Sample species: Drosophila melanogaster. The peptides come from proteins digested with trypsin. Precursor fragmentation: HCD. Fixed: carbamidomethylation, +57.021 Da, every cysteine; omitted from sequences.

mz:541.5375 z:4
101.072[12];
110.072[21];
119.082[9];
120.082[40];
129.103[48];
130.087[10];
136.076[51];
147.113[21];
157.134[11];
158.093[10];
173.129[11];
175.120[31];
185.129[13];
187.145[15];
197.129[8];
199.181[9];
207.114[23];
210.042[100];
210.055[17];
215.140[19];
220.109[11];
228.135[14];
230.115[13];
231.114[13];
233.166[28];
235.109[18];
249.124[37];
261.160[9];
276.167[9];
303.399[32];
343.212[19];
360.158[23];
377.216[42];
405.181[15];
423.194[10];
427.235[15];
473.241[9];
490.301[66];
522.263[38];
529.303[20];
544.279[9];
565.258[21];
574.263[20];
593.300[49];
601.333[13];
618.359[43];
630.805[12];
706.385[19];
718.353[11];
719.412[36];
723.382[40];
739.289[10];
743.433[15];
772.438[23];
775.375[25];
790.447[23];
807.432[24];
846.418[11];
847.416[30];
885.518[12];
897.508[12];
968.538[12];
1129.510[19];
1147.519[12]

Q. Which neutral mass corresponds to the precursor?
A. The calculation (m/z − 1.00728) × 4 returns 2162.121 Da.

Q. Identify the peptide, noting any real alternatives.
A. VQDGHHVSEGTILATQLTTR
Estimated probability: 0.99

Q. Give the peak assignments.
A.
101.072,immonium Q
110.072,immonium H
158.093,y1-NH3
175.120,y1
228.135,b2
276.167,y2
377.216,y3
490.301,y4
565.258,b11-H2O++
574.263,b11++
601.333,y5-NH3
618.359,y5
630.805,b12++
719.412,y6
772.438,y7-H2O
790.447,y7
885.518,y8-H2O
1129.510,b11-H2O
1147.519,b11

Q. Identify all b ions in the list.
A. b2, b11 and b12.

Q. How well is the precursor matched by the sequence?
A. m/z (calc) = 541.5343; error = +6.0 ppm.

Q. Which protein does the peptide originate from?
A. Large ribosomal subunit protein bL27m (mRpL27-RA, B5RJ05), residues 65 to 84 (shared; other genes: 3).

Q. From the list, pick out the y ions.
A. y1, y2, y3, y4, y5, y6 and y7.